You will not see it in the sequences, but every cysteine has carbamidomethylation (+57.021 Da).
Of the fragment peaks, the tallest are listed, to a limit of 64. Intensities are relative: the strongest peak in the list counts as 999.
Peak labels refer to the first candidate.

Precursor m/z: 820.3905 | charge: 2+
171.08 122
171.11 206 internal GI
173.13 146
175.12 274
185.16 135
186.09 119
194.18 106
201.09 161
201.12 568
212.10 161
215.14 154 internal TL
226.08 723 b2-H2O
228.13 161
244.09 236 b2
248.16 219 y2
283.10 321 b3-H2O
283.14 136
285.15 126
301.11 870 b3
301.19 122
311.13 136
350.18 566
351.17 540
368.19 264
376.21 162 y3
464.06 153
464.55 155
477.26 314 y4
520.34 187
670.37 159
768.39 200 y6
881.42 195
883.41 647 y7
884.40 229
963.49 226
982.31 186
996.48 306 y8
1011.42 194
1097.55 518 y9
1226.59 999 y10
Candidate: ENGIETLDQYTQTK [confident]
Formula: C69H110N18O28 | Precursor error: -4.4 ppm | Observed mass: 1638.766 Da

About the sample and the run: The proteins were cleaved with trypsin. Acquisition details: instrument Q Exactive, fragmentation HCD.